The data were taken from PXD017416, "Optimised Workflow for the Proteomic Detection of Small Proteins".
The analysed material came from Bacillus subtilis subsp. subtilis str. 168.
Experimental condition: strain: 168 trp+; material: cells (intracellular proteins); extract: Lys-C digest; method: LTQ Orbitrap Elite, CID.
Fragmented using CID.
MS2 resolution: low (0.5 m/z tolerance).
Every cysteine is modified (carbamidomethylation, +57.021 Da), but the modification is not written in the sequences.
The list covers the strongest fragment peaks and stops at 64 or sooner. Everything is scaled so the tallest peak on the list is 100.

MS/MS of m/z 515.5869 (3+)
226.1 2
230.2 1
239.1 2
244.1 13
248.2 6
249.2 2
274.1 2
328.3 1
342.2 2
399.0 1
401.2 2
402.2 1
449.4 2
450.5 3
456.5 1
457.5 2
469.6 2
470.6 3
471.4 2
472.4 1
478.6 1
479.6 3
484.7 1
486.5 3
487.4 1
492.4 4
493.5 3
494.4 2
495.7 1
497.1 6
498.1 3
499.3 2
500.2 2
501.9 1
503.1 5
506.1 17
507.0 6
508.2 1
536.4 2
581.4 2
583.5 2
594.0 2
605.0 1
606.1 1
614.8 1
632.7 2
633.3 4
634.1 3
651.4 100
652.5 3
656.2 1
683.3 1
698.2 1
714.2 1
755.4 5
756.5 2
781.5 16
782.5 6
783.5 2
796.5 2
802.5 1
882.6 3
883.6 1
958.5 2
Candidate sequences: {"REYPHLFQDDPK": 0.99}
PTMs: none
Formula: C70H101N19O21
Calculated monoisotopic mass: 1543.7419 Da
Precursor error: -2.0 ppm
Matched intensity: 42%
Bonds covered: 3 of 11
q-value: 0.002
Protein match: Lactate utilization protein A (lutA, O07020)
Position in protein: 84-95
Termini: one end was not made by the enzyme
Fragment matches: [(244.1, "y2"), (449.4, "b3"), (594.0, "b9++"), (651.4, "b10++")]